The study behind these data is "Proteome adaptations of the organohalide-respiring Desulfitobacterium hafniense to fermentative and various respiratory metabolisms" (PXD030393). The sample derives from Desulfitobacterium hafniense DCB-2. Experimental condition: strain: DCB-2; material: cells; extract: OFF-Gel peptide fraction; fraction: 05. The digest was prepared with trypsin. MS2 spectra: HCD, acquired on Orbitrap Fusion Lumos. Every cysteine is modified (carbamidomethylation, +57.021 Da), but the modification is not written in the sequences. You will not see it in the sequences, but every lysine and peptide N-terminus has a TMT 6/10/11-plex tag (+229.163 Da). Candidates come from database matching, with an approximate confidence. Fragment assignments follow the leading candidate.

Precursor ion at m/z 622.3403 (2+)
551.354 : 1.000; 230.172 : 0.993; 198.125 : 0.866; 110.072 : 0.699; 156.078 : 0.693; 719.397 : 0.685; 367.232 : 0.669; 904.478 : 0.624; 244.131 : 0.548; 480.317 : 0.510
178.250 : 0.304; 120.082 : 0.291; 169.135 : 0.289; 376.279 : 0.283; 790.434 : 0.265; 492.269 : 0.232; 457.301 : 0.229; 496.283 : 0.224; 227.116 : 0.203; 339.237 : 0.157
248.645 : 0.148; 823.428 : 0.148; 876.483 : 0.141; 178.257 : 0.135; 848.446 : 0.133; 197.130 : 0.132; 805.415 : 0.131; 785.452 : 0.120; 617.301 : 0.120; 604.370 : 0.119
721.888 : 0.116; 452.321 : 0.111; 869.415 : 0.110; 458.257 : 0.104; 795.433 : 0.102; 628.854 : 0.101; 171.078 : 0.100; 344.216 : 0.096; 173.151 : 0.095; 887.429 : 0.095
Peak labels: 156.078 [y1 +H], 227.116 [y2 +A], 344.216 [b2 +GG], 457.301 [b3 +L], 604.370 [b4 +F], 719.397 [b5 +D], 790.434 [b6 +A], 904.478 [b7 +N], 876.483 [a7], 110.072 [imm(H)], 120.082 [imm(F)], 230.172 [whole tag]
Sequence: GGLFDANLAH
Conf.: confident, 99%
PTMs: only the fixed ones; Error: +8.1 ppm; Intensity explained: 42%; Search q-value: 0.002; From protein: Glycoside hydrolase family 18 (Dhaf_0072, B8FY36); Observed mass: 1242.666 Da; Residues whose order the peaks leave open: G1-G2